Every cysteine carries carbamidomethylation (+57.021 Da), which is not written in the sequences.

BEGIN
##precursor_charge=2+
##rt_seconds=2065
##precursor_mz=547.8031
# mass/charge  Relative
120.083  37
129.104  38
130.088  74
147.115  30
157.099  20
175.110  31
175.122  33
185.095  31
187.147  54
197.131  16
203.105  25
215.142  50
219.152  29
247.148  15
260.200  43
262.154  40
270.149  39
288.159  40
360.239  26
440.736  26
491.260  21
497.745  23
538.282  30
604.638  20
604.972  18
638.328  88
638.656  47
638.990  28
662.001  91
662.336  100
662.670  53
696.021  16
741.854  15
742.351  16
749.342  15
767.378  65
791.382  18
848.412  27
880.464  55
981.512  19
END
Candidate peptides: {"LTIEYDGKR": "85%", "ITIEYDGKR": "10%"}
The sequence fits with Ile and with Leu.
Modified residues: none
Molecular formula: C48H79N13O16
Theoretical neutral mass: 1093.5768 Da
Precursor error: +13.6 ppm
Intensity explained: 31%
Cleavages seen: 6 of 8
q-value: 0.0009
Assignments, assuming the first:
| m/z | ion |
|---|---|
| 175.122 | y1 |
| 360.239 | y3 |
| 638.328 | y5 |
| 767.378 | y6 |
| 880.464 | y7 |
| 440.736 | y7(2+) |
| 981.512 | y8 |
| 491.260 | y8(2+) |
| 215.142 | b2 |
| 197.131 | b2-18 |
| 187.147 | a2 |

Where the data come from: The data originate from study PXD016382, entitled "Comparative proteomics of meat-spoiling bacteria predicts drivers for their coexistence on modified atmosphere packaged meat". The proteins were cleaved with trypsin. Run on Q Exactive HF-X, fragmented with HCD.